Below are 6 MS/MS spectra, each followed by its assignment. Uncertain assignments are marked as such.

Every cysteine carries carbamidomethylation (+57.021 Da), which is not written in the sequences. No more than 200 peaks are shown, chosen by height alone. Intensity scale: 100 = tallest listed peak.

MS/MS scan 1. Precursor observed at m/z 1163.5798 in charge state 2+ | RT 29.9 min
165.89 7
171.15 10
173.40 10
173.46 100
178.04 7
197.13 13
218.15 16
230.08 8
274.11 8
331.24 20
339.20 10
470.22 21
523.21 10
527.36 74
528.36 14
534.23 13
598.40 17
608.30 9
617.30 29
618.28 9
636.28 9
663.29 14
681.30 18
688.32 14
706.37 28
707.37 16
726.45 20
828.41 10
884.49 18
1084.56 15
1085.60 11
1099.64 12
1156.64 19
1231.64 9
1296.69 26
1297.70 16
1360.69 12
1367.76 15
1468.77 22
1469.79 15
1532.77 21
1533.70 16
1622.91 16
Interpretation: GTDM(ox)LFITAGM(ox)GGGTGTGAAPVIAK
Certainty: 90%
Molecular formula: C99H164N26O34S2
Precursor mass error: +4.5 ppm
Intensity explained: 47%
Source protein: Cell division protein FtsZ (ftsZ, D5RBA6)
Location: 92-116
Residues whose order the peaks leave open: G1-T2, D3-L5, T8-A9, G10-M11, G12-T17, G18-A19, P21-V22, A24-K25
Explained peaks:
m/z 218.15: y2
m/z 331.24: y3
m/z 527.36: y5
m/z 598.40: y6
m/z 726.45: y8
m/z 1156.64: y14
m/z 1360.69: y16
m/z 1532.77: y18
m/z 1084.56: y23++
m/z 534.23: b5
m/z 681.30: b6
m/z 707.37: y17-H2O++
m/z 1468.77: y18-CH4SO
m/z 470.22: b5-CH4SO
m/z 617.30: b6-CH4SO
m/z 663.29: b6-H2O
m/z 528.36: y5 13C

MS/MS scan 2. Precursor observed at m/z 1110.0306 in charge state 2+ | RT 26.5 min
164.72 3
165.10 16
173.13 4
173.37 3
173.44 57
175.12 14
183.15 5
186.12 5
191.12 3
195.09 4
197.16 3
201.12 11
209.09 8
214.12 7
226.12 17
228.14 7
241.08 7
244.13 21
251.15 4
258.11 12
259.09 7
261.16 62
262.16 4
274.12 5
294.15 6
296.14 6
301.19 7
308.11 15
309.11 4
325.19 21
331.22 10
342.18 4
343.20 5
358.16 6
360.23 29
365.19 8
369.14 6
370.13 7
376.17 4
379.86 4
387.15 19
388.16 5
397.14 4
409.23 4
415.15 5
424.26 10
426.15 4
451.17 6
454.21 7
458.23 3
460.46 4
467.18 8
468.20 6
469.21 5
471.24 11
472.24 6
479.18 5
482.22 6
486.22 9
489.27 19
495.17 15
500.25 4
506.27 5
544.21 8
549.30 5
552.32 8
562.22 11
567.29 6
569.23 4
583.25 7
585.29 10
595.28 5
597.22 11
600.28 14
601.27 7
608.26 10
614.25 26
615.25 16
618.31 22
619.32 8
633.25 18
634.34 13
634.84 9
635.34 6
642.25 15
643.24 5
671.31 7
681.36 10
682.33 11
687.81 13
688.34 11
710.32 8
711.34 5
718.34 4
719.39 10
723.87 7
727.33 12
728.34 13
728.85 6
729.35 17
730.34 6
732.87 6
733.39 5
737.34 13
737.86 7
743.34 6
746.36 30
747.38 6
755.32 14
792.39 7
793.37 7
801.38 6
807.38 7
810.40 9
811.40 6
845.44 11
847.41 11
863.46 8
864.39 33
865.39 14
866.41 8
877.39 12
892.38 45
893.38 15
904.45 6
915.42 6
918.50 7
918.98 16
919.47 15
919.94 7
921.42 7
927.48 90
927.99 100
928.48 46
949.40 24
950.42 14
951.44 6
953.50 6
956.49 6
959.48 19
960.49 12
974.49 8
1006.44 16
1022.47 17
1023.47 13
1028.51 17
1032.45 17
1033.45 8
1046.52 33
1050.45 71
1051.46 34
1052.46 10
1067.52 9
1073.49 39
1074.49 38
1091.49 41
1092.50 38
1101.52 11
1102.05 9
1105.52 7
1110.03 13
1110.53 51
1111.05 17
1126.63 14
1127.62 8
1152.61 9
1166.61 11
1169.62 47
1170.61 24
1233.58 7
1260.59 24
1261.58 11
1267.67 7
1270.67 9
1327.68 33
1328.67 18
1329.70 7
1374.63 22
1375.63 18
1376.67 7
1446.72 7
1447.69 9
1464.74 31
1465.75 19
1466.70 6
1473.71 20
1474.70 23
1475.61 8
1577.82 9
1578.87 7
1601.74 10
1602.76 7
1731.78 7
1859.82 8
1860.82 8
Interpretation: FCGGGYLHGTPINVQEEVNK
Certainty: 99%
Molecular formula: C97H147N27O31S
Precursor mass error: -0.5 ppm
Intensity explained: 45%
Source protein: SH3b domain-containing protein (HMPREF0397_0745, D5RC10)
Location: 324-343
Residues whose order the peaks leave open: F1-C2, P11-I12, N19-K20
Explained peaks:
m/z 261.16: y2
m/z 360.23: y3
m/z 489.27: y4
m/z 618.31: y5
m/z 746.36: y6
m/z 845.44: y7
m/z 959.48: y8
m/z 1169.62: y10
m/z 1270.67: y11
m/z 1327.68: y12
m/z 1464.74: y13
m/z 732.87: y13++
m/z 1577.82: y14
m/z 956.49: y18++
m/z 308.11: b2
m/z 479.18: b5
m/z 642.25: b6
m/z 755.32: b7
m/z 892.38: b8
m/z 949.40: b9
m/z 1050.45: b10
m/z 1260.59: b12
m/z 1374.63: b13
m/z 687.81: b13++
m/z 1473.71: b14
m/z 737.34: b14++
m/z 1601.74: b15
m/z 801.38: b15++
m/z 1859.82: b17
m/z 244.13: y2-NH3
m/z 343.20: y3-NH3
m/z 729.35: y6-NH3
m/z 1152.61: y10-NH3
m/z 1446.72: y13-H2O
m/z 723.87: y13-H2O++
m/z 918.98: y17-H2O++
m/z 919.47: y17-NH3++
m/z 1032.45: b10-H2O
m/z 728.34: b14-H2O++
m/z 792.39: b15-H2O++
m/z 921.42: b17-H2O++
m/z 864.39: a8
m/z 1101.52: prec-NH3++
m/z 1110.03: prec++
m/z 186.12: internal NV-CO
m/z 214.12: internal NV
m/z 228.14: internal IN
m/z 241.08: internal EE-H2O
m/z 251.15: internal LH
m/z 258.11: internal QE
m/z 259.09: internal EE
m/z 296.14: internal HGT
m/z 325.19: internal PIN
m/z 342.18: internal NVQ
m/z 369.14: internal QEE-H2O
m/z 387.15: internal QEE
m/z 424.26: internal PINV
m/z 471.24: internal GYLH
m/z 486.22: internal VQEE
m/z 552.32: internal PINVQ
m/z 681.36: internal PINVQE
m/z 262.16: y2 13C
m/z 309.11: b2 13C
m/z 388.16: internal QEE 13C
m/z 472.24: internal GYLH 13C
m/z 730.34: y6-NH3 13C
m/z 865.39: a8 13C
m/z 893.38: b8 13C
m/z 960.49: y8 13C
m/z 1033.45: b10-H2O 13C
m/z 1051.46: b10 13C
m/z 1052.46: b10 13C2
m/z 1261.58: b12 13C
m/z 1328.67: y12 13C
m/z 1375.63: b13 13C
m/z 1465.75: y13 13C
m/z 1860.82: b17 13C

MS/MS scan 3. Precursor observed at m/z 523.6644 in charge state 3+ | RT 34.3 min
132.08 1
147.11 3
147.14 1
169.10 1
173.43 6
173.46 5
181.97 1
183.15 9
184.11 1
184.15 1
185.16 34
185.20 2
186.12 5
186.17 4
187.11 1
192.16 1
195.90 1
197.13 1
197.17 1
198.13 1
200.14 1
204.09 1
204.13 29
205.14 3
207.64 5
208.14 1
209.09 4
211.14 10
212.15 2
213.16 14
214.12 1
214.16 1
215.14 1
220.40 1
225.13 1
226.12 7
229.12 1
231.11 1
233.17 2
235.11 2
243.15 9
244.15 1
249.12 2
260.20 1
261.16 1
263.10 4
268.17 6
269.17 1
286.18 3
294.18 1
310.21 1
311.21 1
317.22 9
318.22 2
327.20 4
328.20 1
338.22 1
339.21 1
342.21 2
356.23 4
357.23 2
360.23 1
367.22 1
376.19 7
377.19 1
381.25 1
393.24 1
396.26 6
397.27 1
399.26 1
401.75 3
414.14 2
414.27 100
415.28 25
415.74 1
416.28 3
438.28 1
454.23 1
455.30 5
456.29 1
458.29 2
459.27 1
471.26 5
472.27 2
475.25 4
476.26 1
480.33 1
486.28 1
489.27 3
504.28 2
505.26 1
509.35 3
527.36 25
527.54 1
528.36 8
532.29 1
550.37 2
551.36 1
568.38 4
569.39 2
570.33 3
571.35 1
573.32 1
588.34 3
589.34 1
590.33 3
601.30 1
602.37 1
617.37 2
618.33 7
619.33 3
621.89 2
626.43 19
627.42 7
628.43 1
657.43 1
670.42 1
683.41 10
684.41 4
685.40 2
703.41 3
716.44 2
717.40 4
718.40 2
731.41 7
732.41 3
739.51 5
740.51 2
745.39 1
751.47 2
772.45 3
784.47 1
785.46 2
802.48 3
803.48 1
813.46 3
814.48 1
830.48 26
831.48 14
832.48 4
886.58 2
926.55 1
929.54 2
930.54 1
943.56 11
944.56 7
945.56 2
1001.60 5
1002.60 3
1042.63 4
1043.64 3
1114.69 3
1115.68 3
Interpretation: LVNKIDFLVIPLGK
Certainty: 99%
Molecular formula: C76H129N17O18
Precursor mass error: +0.8 ppm
Intensity explained: 77%
Source protein: 8-amino-7-oxononanoate synthase (bioF, D5RDM5)
Location: 213-226
Residues whose order the peaks leave open: L1-V2
Explained peaks:
m/z 147.11: y1
m/z 204.13: y2
m/z 317.22: y3
m/z 414.27: y4
m/z 207.64: y4++
m/z 527.36: y5
m/z 626.43: y6
m/z 739.51: y7
m/z 886.58: y8
m/z 1001.60: y9
m/z 1114.69: y10
m/z 621.89: y11++
m/z 213.16: b2
m/z 327.20: b3
m/z 455.30: b4
m/z 568.38: b5
m/z 683.41: b6
m/z 342.21: b6++
m/z 830.48: b7
m/z 415.74: b7++
m/z 943.56: b8
m/z 1042.63: b9
m/z 186.12: y2-H2O
m/z 187.11: y2-NH3
m/z 396.26: y4-H2O
m/z 550.37: b5-H2O
m/z 551.36: b5-NH3
m/z 813.46: b7-NH3
m/z 185.16: a2
m/z 802.48: a7
m/z 183.15: internal IP-CO
m/z 211.14: internal IP
m/z 214.12: internal VN
m/z 229.12: internal ID
m/z 233.17: internal FL-CO
m/z 235.11: internal DF-CO
m/z 243.15: internal NK
m/z 261.16: internal FL
m/z 263.10: internal DF
m/z 268.17: internal PLG
m/z 310.21: internal VIP
m/z 356.23: internal NKI
m/z 360.23: internal FLV
m/z 376.19: internal IDF
m/z 471.26: internal NKID
m/z 475.25: internal DFLV
m/z 489.27: internal IDFL
m/z 504.28: internal KIDF
m/z 184.15: internal IP-CO 13C
m/z 186.17: a2 13C
m/z 205.14: y2 13C
m/z 208.14: y4++ 13C
m/z 212.15: internal IP 13C
m/z 214.16: b2 13C
m/z 244.15: internal NK 13C
m/z 269.17: internal PLG 13C
m/z 318.22: y3 13C
m/z 377.19: internal IDF 13C
m/z 397.27: y4-H2O 13C
m/z 415.28: y4 13C
m/z 416.28: y4 13C2
m/z 476.26: internal DFLV 13C
m/z 528.36: y5 13C
m/z 569.39: b5 13C
m/z 684.41: b6 13C
m/z 740.51: y7 13C
m/z 831.48: b7 13C
m/z 832.48: b7 13C2
m/z 944.56: b8 13C
m/z 945.56: b8 13C2
m/z 1002.60: y9 13C
m/z 1043.64: b9 13C
m/z 1115.68: y10 13C

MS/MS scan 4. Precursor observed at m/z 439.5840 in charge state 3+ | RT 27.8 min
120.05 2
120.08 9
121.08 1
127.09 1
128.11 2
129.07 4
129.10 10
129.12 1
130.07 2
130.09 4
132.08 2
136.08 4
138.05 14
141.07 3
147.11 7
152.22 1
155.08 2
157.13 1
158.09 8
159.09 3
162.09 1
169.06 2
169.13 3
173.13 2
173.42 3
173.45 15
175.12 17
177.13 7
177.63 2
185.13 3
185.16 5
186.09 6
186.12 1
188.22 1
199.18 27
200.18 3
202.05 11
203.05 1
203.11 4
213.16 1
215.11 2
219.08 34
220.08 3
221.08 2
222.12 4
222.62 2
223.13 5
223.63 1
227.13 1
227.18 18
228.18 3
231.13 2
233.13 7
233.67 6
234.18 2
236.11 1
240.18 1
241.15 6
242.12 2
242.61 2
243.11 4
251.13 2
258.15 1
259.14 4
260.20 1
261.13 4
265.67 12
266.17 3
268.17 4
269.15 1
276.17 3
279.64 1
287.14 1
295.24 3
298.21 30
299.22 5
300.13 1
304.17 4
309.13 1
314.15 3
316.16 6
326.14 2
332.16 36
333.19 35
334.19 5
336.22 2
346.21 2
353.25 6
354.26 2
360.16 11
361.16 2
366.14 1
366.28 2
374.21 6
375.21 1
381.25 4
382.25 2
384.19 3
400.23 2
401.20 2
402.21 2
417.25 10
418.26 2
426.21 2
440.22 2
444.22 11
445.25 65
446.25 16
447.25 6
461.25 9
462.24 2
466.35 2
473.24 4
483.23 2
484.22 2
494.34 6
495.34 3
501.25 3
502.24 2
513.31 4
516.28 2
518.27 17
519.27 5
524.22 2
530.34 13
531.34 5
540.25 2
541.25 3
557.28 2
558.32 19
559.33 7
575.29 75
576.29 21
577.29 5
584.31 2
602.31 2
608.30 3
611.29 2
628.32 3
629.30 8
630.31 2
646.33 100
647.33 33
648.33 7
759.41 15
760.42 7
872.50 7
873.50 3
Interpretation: IIAM(ox)ILAGGQGTR
Certainty: 99%
Molecular formula: C56H101N17O17S
Precursor mass error: +1.5 ppm
Intensity explained: 69%
Source protein: Glucose-1-phosphate adenylyltransferase (glgC, Q8RF63)
Location: 8-20
Residues whose order the peaks leave open: none
Explained peaks:
m/z 175.12: y1
m/z 276.17: y2
m/z 333.19: y3
m/z 461.25: y4
m/z 231.13: y4++
m/z 518.27: y5
m/z 575.29: y6
m/z 646.33: y7
m/z 759.41: y8
m/z 872.50: y9
m/z 227.18: b2
m/z 298.21: b3
m/z 445.25: b4
m/z 158.09: y1-NH3
m/z 259.14: y2-NH3
m/z 316.16: y3-NH3
m/z 444.22: y4-NH3
m/z 222.12: y4-H2O++
m/z 222.62: y4-NH3++
m/z 251.13: y5-NH3++
m/z 557.28: y6-H2O
m/z 279.64: y6-NH3++
m/z 628.32: y7-H2O
m/z 629.30: y7-NH3
m/z 381.25: b4-CH4SO
m/z 494.34: b5-CH4SO
m/z 199.18: a2
m/z 417.25: a4
m/z 129.07: internal AG
m/z 157.13: internal IA-CO
m/z 185.13: internal IA
m/z 186.09: internal GQ
m/z 219.08: internal AM(ox)
m/z 233.13: internal M(ox)I-CO
m/z 243.11: internal GGQ
m/z 261.13: internal M(ox)I
m/z 300.13: internal GGQG
m/z 314.15: internal AGGQ
m/z 332.16: internal IAM(ox)
m/z 374.21: internal M(ox)IL
m/z 200.18: a2 13C
m/z 220.08: internal AM(ox) 13C
m/z 228.18: b2 13C
m/z 299.22: b3 13C
m/z 375.21: internal M(ox)IL 13C
m/z 418.26: a4 13C
m/z 446.25: b4 13C
m/z 495.34: b5-CH4SO 13C
m/z 519.27: y5 13C
m/z 576.29: y6 13C
m/z 577.29: y6 13C2
m/z 630.31: y7-NH3 13C
m/z 647.33: y7 13C
m/z 648.33: y7 13C2
m/z 760.42: y8 13C
m/z 873.50: y9 13C

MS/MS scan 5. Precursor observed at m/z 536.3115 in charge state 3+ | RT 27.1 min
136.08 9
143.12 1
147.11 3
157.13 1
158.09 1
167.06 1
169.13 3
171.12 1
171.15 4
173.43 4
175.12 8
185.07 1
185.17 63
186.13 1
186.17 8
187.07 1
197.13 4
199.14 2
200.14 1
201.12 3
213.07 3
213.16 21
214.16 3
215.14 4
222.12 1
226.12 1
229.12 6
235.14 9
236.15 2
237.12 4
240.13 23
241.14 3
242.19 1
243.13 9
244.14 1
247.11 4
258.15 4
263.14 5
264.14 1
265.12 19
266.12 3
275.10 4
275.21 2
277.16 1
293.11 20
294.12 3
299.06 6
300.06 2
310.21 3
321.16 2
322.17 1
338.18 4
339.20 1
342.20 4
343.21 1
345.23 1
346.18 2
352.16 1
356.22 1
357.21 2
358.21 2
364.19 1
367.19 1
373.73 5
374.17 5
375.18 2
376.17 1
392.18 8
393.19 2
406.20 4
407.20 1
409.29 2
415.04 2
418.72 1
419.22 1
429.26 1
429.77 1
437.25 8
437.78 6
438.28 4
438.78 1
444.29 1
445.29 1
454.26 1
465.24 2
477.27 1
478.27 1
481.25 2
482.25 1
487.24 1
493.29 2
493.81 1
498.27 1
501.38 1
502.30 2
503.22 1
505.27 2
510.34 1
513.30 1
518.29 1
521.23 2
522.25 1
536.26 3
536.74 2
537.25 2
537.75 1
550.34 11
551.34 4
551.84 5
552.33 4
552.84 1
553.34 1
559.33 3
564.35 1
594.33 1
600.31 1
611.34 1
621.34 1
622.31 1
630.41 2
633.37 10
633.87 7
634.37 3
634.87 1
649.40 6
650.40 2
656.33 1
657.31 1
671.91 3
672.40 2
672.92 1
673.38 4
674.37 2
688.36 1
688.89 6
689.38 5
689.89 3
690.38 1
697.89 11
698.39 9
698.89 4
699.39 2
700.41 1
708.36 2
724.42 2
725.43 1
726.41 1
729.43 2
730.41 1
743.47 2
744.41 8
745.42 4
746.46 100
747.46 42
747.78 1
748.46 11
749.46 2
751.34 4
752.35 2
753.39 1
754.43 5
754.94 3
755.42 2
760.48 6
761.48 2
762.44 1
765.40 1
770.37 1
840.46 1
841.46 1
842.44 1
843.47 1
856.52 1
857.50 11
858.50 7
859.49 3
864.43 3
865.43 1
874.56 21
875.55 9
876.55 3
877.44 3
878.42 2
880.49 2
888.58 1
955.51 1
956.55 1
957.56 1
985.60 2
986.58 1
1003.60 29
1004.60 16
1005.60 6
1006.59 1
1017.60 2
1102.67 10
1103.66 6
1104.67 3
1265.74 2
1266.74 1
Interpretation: TYSRNELIELIKK
Certainty: 55%
Explained peaks:
m/z 147.11: y1
m/z 275.21: y2
m/z 501.38: y4
m/z 630.41: y5
m/z 550.34: y9++
m/z 671.91: y11++
m/z 265.12: b2
m/z 751.34: b6
m/z 376.17: b6++
m/z 864.43: b7
m/z 247.11: b2-H2O
m/z 237.12: a2
m/z 136.08: imm Y
m/z 266.12: b2 13C
m/z 672.40: y11++ 13C
m/z 752.35: b6 13C
m/z 865.43: b7 13C

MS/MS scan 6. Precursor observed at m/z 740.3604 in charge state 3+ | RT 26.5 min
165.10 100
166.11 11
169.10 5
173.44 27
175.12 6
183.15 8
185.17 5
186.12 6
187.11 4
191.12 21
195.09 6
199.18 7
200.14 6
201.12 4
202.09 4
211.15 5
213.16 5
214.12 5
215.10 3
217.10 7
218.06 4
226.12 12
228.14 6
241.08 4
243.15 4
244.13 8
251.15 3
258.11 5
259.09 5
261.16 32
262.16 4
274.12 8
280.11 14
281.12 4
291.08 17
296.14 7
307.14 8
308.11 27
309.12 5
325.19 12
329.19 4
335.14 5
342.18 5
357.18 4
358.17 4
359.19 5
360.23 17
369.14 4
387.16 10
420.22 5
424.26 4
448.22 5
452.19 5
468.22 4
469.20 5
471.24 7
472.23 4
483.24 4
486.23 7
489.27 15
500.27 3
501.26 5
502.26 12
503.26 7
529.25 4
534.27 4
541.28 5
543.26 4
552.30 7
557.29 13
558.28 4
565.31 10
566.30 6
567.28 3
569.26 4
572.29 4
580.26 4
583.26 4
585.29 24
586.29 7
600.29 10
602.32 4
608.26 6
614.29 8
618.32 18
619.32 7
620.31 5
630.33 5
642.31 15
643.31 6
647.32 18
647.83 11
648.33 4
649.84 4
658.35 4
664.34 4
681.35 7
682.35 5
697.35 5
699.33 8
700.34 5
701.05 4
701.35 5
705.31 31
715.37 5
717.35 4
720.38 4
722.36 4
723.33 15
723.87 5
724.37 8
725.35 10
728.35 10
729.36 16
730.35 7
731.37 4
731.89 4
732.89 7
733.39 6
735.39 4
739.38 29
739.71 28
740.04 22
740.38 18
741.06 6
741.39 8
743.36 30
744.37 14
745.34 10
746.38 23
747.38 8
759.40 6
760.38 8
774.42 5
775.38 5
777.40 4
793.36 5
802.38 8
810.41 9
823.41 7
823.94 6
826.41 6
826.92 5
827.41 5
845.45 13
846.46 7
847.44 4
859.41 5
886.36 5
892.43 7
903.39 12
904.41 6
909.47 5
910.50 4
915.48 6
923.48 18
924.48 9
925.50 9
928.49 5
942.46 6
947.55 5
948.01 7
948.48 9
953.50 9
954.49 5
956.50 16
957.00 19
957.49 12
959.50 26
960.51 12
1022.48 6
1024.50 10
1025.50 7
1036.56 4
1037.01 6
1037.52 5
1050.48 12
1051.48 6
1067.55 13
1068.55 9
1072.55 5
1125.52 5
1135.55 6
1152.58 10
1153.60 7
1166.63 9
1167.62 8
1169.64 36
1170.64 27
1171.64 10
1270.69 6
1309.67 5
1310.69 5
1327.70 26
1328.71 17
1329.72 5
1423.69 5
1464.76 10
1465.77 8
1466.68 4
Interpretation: FCGGGYLHGTPINVQEEVNK
Certainty: 99%
Molecular formula: C97H147N27O31S
Precursor mass error: +5.3 ppm
Intensity explained: 31%
Source protein: SH3b domain-containing protein (HMPREF0397_0745, D5RC10)
Location: 324-343
Residues whose order the peaks leave open: F1-C2, G3-L7, P11-I12, N19-K20
Explained peaks:
m/z 261.16: y2
m/z 360.23: y3
m/z 489.27: y4
m/z 618.32: y5
m/z 746.38: y6
m/z 845.45: y7
m/z 959.50: y8
m/z 1169.64: y10
m/z 1270.69: y11
m/z 1327.70: y12
m/z 1464.76: y13
m/z 732.89: y13++
m/z 956.50: y18++
m/z 308.11: b2
m/z 1050.48: b10
m/z 243.15: y2-H2O
m/z 244.13: y2-NH3
m/z 728.35: y6-H2O
m/z 729.36: y6-NH3
m/z 942.46: y8-NH3
m/z 471.24: y8-H2O++
m/z 1309.67: y12-H2O
m/z 1310.69: y12-NH3
m/z 723.87: y13-H2O++
m/z 724.37: y13-NH3++
m/z 280.11: a2
m/z 325.19: internal PIN
m/z 335.14: internal GGGY
m/z 387.16: internal QEE
m/z 424.26: internal PINV
m/z 486.23: internal VQEE
m/z 262.16: y2 13C
m/z 281.12: a2 13C
m/z 619.32: y5 13C
m/z 733.39: y13++ 13C
m/z 747.38: y6 13C
m/z 846.46: y7 13C
m/z 957.00: y18++ 13C
m/z 957.49: y18++ 13C2
m/z 960.51: y8 13C
m/z 1051.48: b10 13C
m/z 1170.64: y10 13C
m/z 1171.64: y10 13C2
m/z 1328.71: y12 13C
m/z 1329.72: y12 13C2
m/z 1465.77: y13 13C

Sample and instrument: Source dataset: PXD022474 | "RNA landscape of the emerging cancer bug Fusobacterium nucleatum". Sampled organism(s): Fusobacterium nucleatum subsp. nucleatum ATCC 23726. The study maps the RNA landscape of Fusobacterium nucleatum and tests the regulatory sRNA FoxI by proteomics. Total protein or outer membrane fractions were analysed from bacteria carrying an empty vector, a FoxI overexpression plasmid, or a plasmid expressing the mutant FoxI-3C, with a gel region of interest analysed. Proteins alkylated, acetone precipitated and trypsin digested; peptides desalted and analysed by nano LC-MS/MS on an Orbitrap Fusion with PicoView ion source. The enzyme used for digestion was trypsin. Acquired on Orbitrap Fusion with HCD.